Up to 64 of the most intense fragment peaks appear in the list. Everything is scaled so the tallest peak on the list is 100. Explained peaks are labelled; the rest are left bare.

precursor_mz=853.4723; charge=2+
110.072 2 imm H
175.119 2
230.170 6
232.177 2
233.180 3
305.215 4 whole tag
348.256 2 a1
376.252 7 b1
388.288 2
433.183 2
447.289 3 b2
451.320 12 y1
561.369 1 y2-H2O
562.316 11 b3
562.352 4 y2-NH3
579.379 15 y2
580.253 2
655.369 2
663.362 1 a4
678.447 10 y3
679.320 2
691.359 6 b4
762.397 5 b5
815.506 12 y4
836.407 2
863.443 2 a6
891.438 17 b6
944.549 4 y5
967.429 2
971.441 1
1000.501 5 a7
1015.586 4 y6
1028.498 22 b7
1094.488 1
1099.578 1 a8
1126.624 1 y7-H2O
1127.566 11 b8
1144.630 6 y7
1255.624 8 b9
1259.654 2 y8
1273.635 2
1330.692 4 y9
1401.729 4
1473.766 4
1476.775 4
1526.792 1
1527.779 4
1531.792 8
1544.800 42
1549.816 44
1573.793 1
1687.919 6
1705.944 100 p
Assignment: (tmtpro)-AADEAEHVQK(tmtpro)
P(correct): 0.99
Also possible: none in contention
Mods: a TMTpro tag on the N-terminus and a TMTpro tag on K10 | Intensity explained: 65% | Bond coverage: 9 of 9 | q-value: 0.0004 | Protein: CAP-Gly domain-containing linker protein 1 isoform X1 (CLIP1, A0A9F5INY3) | Protein positions: 868-877 | Protein's organism: Python bivittatus | Observed mass: 1704.930 Da

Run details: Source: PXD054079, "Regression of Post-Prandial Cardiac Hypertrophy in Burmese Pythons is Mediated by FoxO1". Sample organism: Python bivittatus. Conditions of this sample: material: heart ventricle tissue; mixed: pooled feeding timepoints (TMT multiplex). For digestion, trypsin was used. Spectra from Q Exactive HF-X. Note that fragments of known charge are reported as if singly charged.